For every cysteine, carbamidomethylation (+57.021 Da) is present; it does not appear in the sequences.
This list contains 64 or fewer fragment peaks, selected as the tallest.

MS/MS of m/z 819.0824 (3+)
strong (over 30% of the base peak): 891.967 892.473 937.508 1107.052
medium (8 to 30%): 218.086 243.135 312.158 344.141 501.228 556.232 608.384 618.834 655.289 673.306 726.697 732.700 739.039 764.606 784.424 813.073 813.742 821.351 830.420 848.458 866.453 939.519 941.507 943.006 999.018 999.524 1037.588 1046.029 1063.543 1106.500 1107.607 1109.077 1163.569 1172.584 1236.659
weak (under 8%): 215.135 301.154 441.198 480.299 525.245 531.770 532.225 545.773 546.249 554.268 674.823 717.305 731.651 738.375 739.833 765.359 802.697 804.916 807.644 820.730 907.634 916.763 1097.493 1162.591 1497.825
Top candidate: LESEDVSQAFLEAVAEEKPHVK
Probability correct: 99%
PTMs: none; Monoisotopic mass: 2454.2278 Da; Error: -1.0 ppm; Backbone bonds with an ion: 13 of 21; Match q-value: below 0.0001; Species: Homo sapiens; Observed mass: 2454.225 Da; Residues whose order the peaks leave open: L1-E2, A9-F10, A13-V14, A15-E17, P19-K22
Fragment assignments: y4 at 480.299, y5 +K at 608.384, y8 +AEE at 937.508, y10 +AV at 1107.607, y11 +E at 1236.659, y11 2+ at 618.834, y14 2+ +AFL at 784.424, y15 2+ +Q at 848.458, y16 2+ +S at 891.967, y17 2+ +V at 941.507, y18 2+ +D at 999.018, y19 2+ +E at 1063.543, y20 2+ +S at 1107.052, y20 3+ at 738.375, b2 +LE at 243.135, b6 at 673.306, b10 at 1106.500, y21-H2O 2+ at 1162.591, b3-H2O at 312.158, b4-H2O at 441.198, b5-H2O at 556.232, b6-H2O at 655.289, precursor-H2O 3+ at 813.073, y16 2+ 13C at 892.473, y18 2+ 13C at 999.524

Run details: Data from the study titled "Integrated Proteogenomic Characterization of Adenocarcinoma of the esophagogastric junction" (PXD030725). Organism(s): Homo sapiens. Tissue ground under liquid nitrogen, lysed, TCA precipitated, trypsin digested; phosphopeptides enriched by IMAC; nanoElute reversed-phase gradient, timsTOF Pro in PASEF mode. Sample conditions: material: esophagogastric junction tissue. Digest: trypsin.